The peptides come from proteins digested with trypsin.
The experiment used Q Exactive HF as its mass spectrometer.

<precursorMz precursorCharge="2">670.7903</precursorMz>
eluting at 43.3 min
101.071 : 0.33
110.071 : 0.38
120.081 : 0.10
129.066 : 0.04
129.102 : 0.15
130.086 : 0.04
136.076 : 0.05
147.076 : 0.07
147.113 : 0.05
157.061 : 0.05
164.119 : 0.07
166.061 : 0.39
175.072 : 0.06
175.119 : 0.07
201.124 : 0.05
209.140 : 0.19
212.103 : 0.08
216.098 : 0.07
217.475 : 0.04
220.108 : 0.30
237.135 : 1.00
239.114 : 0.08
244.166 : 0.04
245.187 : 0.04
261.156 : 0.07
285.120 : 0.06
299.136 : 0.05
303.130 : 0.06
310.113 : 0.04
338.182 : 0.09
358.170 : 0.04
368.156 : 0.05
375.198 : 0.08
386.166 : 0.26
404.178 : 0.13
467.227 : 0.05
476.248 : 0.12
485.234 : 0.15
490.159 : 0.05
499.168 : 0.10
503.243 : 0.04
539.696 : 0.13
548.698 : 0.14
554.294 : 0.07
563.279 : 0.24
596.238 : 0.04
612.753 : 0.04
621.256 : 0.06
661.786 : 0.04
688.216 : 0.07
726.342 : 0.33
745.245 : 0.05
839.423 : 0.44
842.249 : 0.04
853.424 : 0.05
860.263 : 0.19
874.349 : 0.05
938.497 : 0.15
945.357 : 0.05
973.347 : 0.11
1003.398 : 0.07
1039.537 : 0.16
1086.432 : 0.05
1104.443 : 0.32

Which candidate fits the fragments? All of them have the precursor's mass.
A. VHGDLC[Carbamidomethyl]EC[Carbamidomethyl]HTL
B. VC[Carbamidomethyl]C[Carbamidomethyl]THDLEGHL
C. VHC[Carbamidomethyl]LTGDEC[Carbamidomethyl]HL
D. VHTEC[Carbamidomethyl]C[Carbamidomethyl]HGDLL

Which one? D, VHTEC[Carbamidomethyl]C[Carbamidomethyl]HGDLL. Matched b and y ions stand at 3 for A, 1 for B, 3 for C and 10 for D.

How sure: secure, 99%
Interpreted peaks:
- imm. H, 110.071
- a2, 209.140
- b2, 237.135
- y2, 245.187
- int(HGD), 310.113
- b3, 338.182
- int(HTE), 368.156
- b4, 467.227
- b9-H2O²⁺, 539.696
- b9²⁺, 548.698
- y5, 554.294
- b10-H2O²⁺, 596.238
- y10²⁺, 621.256
- precursor-H2O²⁺, 661.786
- y7, 874.349
- y8, 1003.398
- y9-H2O, 1086.432
- y9, 1104.443